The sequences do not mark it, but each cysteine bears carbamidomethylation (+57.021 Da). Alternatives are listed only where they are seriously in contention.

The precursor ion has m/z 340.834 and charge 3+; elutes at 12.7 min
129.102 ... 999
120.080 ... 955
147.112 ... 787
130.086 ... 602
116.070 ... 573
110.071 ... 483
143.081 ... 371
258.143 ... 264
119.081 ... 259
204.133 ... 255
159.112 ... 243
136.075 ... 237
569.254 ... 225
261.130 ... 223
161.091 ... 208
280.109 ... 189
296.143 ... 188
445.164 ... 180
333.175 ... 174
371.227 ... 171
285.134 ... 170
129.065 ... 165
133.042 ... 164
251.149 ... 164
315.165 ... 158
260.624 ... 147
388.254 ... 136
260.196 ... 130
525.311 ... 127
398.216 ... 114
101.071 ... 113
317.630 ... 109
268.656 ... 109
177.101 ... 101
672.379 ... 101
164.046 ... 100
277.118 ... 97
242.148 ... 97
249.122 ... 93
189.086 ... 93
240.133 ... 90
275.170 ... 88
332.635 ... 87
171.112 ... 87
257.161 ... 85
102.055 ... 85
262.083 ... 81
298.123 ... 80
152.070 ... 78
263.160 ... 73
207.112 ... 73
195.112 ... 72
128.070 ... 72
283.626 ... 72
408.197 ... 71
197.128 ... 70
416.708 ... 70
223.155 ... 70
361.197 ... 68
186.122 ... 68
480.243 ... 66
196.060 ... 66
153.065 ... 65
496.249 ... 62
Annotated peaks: 101.071 immonium Q; 110.071 immonium H; 120.080 immonium F; 129.102 y1-18; 130.086 y1-17; 133.042 immonium C(cam); 147.112 y1; 161.091 a2; 189.086 b2; 257.161 y2-18; 258.143 y2-17; 263.160 y4^2+; 275.170 y2; 371.227 y3-17; 388.254 y3; 398.216 FHL internal; 408.197 y6-17^2+; 416.708 y6^2+; 445.164 CFH internal; 525.311 y4; 672.379 y5
Assignment: STCFHLQK [confident, 99%]
Mods: only the fixed ones
Elemental formula: C44H69N13O13S
Bond coverage: 6 of 7
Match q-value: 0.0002
Precursor neutral mass: 1019.480 Da

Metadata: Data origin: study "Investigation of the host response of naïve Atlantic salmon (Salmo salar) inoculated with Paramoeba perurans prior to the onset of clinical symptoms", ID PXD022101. Source organism: Salmo salar. Experimental condition: material: blood serum. Protein cleavage by trypsin. Instrument: Q Exactive (fragmentation by HCD).